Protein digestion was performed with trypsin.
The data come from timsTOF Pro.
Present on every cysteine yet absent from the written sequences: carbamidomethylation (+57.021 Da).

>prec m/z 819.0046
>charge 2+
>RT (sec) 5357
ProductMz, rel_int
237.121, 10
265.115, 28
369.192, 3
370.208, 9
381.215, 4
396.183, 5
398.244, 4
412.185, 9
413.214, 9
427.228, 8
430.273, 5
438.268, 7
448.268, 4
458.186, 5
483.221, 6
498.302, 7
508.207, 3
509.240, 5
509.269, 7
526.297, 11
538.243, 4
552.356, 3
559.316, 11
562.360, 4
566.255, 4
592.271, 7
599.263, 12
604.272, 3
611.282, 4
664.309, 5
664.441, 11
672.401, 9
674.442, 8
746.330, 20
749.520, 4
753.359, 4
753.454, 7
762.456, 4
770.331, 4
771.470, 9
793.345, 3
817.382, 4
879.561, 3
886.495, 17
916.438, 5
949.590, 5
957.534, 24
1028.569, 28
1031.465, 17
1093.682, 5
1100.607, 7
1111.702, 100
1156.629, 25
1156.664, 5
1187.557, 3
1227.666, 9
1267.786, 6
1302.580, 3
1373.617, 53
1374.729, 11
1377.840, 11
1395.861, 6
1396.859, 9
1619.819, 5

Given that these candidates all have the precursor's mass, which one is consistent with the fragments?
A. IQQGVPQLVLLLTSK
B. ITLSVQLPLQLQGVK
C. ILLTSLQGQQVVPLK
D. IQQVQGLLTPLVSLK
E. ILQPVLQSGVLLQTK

Choose A, IQQGVPQLVLLLTSK. Matched fragment ions of the b and y series: 9 for A, 3 for B, 1 for C, 4 for D and 2 for E.

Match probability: 0.99
Peak assignments: b3 at 370.208, int(QQGV) at 413.214, b4 at 427.228, int(VPQL) at 438.268, y4 at 448.268, a5 at 498.302, b5-NH3 at 509.269, b5 at 526.297, int(PQLVLL) at 664.441, y6 at 674.442, y14-H2O^2 at 753.454, y14^2 at 762.456, y10-H2O at 1093.682, y10 at 1111.702, y12 at 1267.786, y13-H2O at 1377.840, y13 at 1395.861, y13 M+1 at 1396.859
Another precursor seems to contribute: TYFAGAAADVLEVGVR/2 at m/z 819.93, with b2 at 265.115, b3 at 412.185, y4 at 430.273, b4 at 483.221, y5 at 559.316, b6 at 611.282, y6 at 672.401, y7 at 771.470, y8 at 886.495, y9 at 957.534, y10 at 1028.569, y12 at 1156.629, y13 at 1227.666, y14 at 1374.729